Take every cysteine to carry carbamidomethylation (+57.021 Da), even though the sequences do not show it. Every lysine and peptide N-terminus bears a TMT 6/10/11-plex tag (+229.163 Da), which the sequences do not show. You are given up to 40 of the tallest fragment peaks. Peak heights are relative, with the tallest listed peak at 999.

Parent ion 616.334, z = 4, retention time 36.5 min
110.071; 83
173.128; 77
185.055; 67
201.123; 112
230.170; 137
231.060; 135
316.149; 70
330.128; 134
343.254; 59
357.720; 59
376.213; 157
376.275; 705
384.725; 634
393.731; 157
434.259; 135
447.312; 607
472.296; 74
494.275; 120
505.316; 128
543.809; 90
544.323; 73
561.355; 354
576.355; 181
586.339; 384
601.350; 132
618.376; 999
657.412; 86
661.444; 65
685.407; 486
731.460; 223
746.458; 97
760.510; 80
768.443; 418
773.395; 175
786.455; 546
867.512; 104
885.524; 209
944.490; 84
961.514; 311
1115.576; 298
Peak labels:
tag ion 230.170
y1 376.275
y2 505.316
y3 576.355
y4-H2O 657.412
y5 746.458
b7 773.395
Best candidate: SGAAAGEISDLSQNSVAVAEK
Reliability: 90%
Theoretical neutral mass: 2461.3066 Da
Share of listed intensity explained: 17%
Bonds covered: 5 of 20
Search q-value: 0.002
Measured neutral mass: 2461.307 Da
Order not shown by the fragments: S1-E7, I8-V16, A17-V18

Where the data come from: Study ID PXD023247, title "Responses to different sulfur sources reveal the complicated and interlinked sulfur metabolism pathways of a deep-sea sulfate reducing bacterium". The origin of the sample is Oceanidesulfovibrio marinus. The sample: run type: fraction series; strain: CS1; material: cells. The enzyme used for digestion was trypsin. Instrument: Q Exactive Plus, HCD.